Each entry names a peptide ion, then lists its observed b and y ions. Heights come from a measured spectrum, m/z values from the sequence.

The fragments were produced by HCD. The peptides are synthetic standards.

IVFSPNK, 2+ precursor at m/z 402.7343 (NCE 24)
592.309: 100 <y5>, 358.208: 32 <y3>, 213.160: 31 <b2>, 691.377: 21 <y6>, 445.241: 12 <y4>, 261.156: 1 <y2>, 296.658: 1 <y5^2>

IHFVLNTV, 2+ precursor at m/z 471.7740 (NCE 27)
497.287: 100 <b4>, 724.414: 90 <b6>, 610.371: 73 <b5>, 251.150: 67 <b2>, 398.219: 63 <b3>, 219.134: 59 <y2>, 118.086: 57 <y1>, 825.462: 25 <b7>,
413.235: 12 <b7^2>, 110.071: 7 <immonium H>, 333.177: 4 <y3>, 362.711: 4 <b6^2>

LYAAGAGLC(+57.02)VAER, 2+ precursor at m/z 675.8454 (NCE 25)
932.462: 100 <y9>, 277.155: 89 <b2>, 804.403: 84 <y7>, 1074.536: 84 <y11>, 348.192: 77 <b3>, 1003.499: 61 <y10>, 634.298: 35 <y5>, 537.772: 31 <y11^2>,
875.440: 30 <y8>, 419.229: 18 <b4>, 747.382: 17 <y6>, 547.287: 16 <b6>, 375.199: 14 <y3>, 502.253: 14 <y10^2>, 619.303: 14 <y12^2>, 476.250: 11 <b5>,
466.735: 9 <y9^2>, 474.267: 8 <y4>, 175.119: 7 <y1>, 304.162: 7 <y2>, 604.309: 5 <b7>, 717.393: 5 <b8>, 1237.599: 3 <y12>, 438.224: 2 <y8^2>,
976.492: 2 <b10>, 402.705: 1 <y7^2>

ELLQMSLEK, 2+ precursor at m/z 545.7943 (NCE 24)
607.312: 100 <y5>, 735.371: 95 <y6>, 848.455: 83 <y7>, 476.271: 49 <y4>, 424.731: 45 <y7^2>, 243.134: 41 <b2>, 147.113: 19 <y1>, 368.189: 16 <y6^2>,
276.155: 10 <y2>, 389.239: 10 <y3>, 356.218: 7 <b3>, 484.277: 4 <b4>, 481.273: 3 <y8^2>, 961.539: 3 <y8>, 615.317: 1 <b5>

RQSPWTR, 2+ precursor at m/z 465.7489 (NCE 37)
175.119: 100 <y1>, 646.331: 47 <y5>, 774.389: 47 <y6>, 372.199: 40 <b3>, 655.331: 36 <b5>, 559.299: 26 <y4>, 756.379: 24 <b6>, 276.167: 10 <y2>,
469.252: 8 <b4>, 285.167: 7 <b2>, 462.246: 6 <y3>, 328.169: 5 <b5^2>, 280.153: 4 <y4^2>, 378.693: 4 <b6^2>, 235.130: 3 <b4^2>

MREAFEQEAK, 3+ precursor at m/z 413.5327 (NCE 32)
488.229: 100 <b4>, 417.191: 42 <b3>, 218.150: 41 <y2>, 635.297: 40 <b5>, 147.113: 31 <y1>, 604.294: 25 <y5>, 475.251: 20 <y4>, 288.149: 14 <b2>,
347.193: 12 <y3>, 764.340: 9 <b6>, 209.099: 5 <b3^2>, 751.362: 4 <y6>, 244.618: 3 <b4^2>, 554.275: 3 <y9^2>, 892.398: 1 <b7>

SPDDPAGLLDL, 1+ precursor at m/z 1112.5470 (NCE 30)
753.341: 100 <b8>, 415.146: 75 <b4>, 698.408: 61 <y7>, 640.257: 45 <b7>, 583.236: 37 <b6>, 981.452: 35 <b10>, 866.425: 32 <b9>, 300.119: 19 <b3>,
512.199: 12 <b5>

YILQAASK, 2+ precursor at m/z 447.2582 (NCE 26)
617.362: 100 <y6>, 277.155: 21 <b2>, 730.446: 12 <y7>, 504.278: 10 <y5>, 376.219: 7 <y4>, 234.145: 3 <y2>, 309.184: 3 <y6^2>, 305.182: 2 <y3>,
365.727: 1 <y7^2>, 390.239: 1 <b3>

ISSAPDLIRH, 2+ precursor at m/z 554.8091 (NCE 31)
156.077: 100 <y1>, 750.426: 91 <y6>, 375.716: 58 <y6^2>, 908.495: 40 <y8>, 995.527: 29 <y9>, 201.123: 26 <b2>, 498.267: 18 <y9^2>, 454.751: 13 <y8^2>,
411.235: 12 <y7^2>, 538.346: 10 <y4>, 653.373: 8 <y5>, 821.463: 8 <y7>, 953.541: 8 <b9>, 288.155: 7 <b3>, 312.178: 7 <y2>, 425.262: 6 <y3>

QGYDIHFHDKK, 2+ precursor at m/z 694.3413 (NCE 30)
275.208: 100 <y2>, 811.421: 79 <y6>, 674.362: 61 <y5>, 527.294: 50 <y4>, 462.756: 43 <y7^2>, 147.113: 39 <y1>, 924.505: 36 <y7>, 621.289: 14 <b10^2>,
630.312: 14 <y10^2>, 1039.532: 14 <y8>, 390.235: 11 <y3>, 464.178: 11 <b4>, 1113.475: 11 <b9>, 1202.595: 11 <y9>, 1259.617: 11 <y10>, 186.087: 7 <b2>,
349.151: 7 <b3>

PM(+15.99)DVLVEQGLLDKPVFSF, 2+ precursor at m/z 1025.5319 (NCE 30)
459.191: 100 <b4>, 360.122: 69 <b3>, 572.275: 64 <b5>, 245.095: 42 <b2>, 596.308: 40 <y5>, 671.343: 34 <b6>, 1379.721: 29 <y12>, 724.403: 26 <y6>,
839.430: 18 <y7>, 1122.619: 17 <y10>, 800.386: 15 <b7>, 952.514: 15 <y8>, 1478.789: 14 <y13>, 1591.873: 14 <y14>, 928.444: 11 <b8>, 1250.678: 11 <y11>,
253.118: 10 <y2>, 400.187: 10 <y3>, 985.466: 9 <b9>, 1098.550: 9 <b10>, 776.408: 7 <b14^2>, 1065.598: 7 <y9>, 1211.634: 7 <b11>, 1326.661: 7 <b12>,
166.086: 4 <y1>

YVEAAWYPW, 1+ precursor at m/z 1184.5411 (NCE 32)
302.150: 100 <y2>, 534.256: 29 <b5>, 463.219: 25 <b4>, 883.398: 21 <b7>, 392.182: 20 <b3>, 263.139: 19 <b2>, 465.213: 19 <y3>, 720.335: 19 <b6>,
205.097: 8 <y1>

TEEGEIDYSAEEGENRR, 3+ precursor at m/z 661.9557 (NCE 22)
877.385: 100 <y15^2>, 231.098: 58 <b2>, 812.864: 41 <y14^2>, 719.831: 21 <y12^2>, 663.289: 19 <y11^2>, 360.140: 11 <b3>, 605.776: 8 <y10^2>, 784.353: 6 <y13^2>,
546.204: 3 <b5>, 941.906: 3 <y16^2>, 417.162: 2 <b4>, 524.244: 2 <y9^2>, 659.288: 1 <b6>